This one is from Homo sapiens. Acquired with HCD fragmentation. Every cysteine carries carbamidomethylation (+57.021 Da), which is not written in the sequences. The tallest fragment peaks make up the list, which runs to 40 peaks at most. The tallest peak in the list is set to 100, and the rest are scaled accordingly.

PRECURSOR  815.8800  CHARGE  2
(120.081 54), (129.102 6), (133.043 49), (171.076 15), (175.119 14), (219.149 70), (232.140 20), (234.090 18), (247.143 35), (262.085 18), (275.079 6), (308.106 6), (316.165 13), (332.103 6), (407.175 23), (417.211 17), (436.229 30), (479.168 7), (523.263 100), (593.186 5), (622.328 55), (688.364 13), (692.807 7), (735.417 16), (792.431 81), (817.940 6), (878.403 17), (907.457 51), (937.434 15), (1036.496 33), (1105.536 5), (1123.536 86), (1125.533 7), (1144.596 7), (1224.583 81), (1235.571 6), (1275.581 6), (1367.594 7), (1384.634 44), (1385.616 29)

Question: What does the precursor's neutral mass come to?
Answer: The m/z less the proton mass (1.00728), all multiplied by 2, is 1629.745 Da.

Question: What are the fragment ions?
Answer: 175.119: y1 | 232.140: y2 | 436.229: y4 | 523.263: y5 | 622.328: y6 | 735.417: y7 | 792.431: y8 | 907.457: y9 | 1036.496: y10 | 1123.536: y11 | 1224.583: y12 | 1384.634: y13 | 692.807: y13++ | 247.143: b2 | 407.175: b3 | 1105.536: y11-H2O | 1367.594: y13-NH3 | 219.149: a2 | 234.090: internal-CT-CO | 262.085: internal-CT | 308.106: internal-FC | 120.081: imm. F | 133.043: imm. C(cam)

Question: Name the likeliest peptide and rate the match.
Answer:
* VFCTSEDGLVSGFGR [almost certain]